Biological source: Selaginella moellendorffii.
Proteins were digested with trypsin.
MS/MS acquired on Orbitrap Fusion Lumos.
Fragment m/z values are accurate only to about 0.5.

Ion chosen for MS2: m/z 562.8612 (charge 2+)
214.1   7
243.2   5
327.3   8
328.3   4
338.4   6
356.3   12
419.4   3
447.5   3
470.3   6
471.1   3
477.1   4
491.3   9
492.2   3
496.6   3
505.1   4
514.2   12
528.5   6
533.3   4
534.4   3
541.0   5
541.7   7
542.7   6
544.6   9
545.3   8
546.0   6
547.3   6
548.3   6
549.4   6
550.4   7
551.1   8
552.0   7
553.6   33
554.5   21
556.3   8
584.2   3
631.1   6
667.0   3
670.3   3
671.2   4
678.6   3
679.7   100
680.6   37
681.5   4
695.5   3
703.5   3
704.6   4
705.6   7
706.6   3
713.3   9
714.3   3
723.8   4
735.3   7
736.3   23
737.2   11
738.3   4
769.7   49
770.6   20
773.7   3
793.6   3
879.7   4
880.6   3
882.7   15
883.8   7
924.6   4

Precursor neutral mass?
1123.708 Da, calculated as (m/z − 1.00728) × 2.

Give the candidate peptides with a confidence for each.
1. NKLPVIATIR (95%)

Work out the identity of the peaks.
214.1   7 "?"
243.2   5 "b2"
327.3   8 "?"
328.3   4 "?"
338.4   6 "b3-H2O"
356.3   12 "b3"
419.4   3 "?"
447.5   3 "?"
470.3   6 "?"
471.1   3 "?"
477.1   4 "?"
491.3   9 "?"
492.2   3 "?"
496.6   3 "?"
505.1   4 "?"
514.2   12 "?"
528.5   6 "?"
533.3   4 "?"
534.4   3 "?"
541.0   5 "?"
541.7   7 "?"
542.7   6 "?"
544.6   9 "?"
545.3   8 "?"
546.0   6 "?"
547.3   6 "?"
548.3   6 "?"
549.4   6 "?"
550.4   7 "?"
551.1   8 "?"
552.0   7 "?"
553.6   33 "p-H2O²⁺"
554.5   21 "?"
556.3   8 "y5-NH3"
584.2   3 "?"
631.1   6 "?"
667.0   3 "?"
670.3   3 "?"
671.2   4 "?"
678.6   3 "?"
679.7   100 "?"
680.6   37 "?"
681.5   4 "?"
695.5   3 "?"
703.5   3 "?"
704.6   4 "?"
705.6   7 "?"
706.6   3 "?"
713.3   9 "?"
714.3   3 "?"
723.8   4 "?"
735.3   7 "?"
736.3   23 "?"
737.2   11 "?"
738.3   4 "?"
769.7   49 "y7"
770.6   20 "y7+i"
773.7   3 "?"
793.6   3 "?"
879.7   4 "?"
880.6   3 "?"
882.7   15 "y8"
883.8   7 "y8+i"
924.6   4 "?"

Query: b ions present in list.
b2 and b3.

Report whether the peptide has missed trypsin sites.
The missed-cleavage count is 1, with no cut after K2.